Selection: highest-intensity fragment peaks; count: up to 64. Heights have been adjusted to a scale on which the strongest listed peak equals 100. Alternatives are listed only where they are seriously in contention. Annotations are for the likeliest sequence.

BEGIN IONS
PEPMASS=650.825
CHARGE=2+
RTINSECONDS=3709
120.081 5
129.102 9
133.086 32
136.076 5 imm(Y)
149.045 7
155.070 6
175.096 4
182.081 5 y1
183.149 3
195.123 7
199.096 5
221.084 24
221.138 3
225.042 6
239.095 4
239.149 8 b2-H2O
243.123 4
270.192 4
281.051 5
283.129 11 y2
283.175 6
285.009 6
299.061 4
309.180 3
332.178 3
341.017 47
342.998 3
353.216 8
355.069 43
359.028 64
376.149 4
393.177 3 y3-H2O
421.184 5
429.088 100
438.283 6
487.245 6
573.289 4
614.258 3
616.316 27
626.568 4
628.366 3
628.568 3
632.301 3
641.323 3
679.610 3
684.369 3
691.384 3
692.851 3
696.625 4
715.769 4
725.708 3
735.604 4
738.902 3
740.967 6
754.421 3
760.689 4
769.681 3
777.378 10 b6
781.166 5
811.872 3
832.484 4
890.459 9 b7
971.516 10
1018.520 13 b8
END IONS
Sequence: KQYEVEIQTY
How sure: 0.90
Modified residues: none; Molecular formula: C59H89N13O20; Explained intensity: 11%; Taxon: Homo sapiens; Observed mass: 1299.635 Da; Residues the ladder does not order: K1-E6

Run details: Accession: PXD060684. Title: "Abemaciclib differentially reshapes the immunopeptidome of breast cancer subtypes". Sample organism: Homo sapiens. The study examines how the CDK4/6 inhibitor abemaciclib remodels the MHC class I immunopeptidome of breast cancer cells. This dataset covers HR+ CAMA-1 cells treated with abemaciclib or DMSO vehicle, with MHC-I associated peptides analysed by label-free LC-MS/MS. Sample conditions: strain: CAMA-1; material: cell line; health: breast adenocarcinoma (HR+); treatment: abemaciclib. Protease digestion: not performed. The measurements were made on LTQ FT.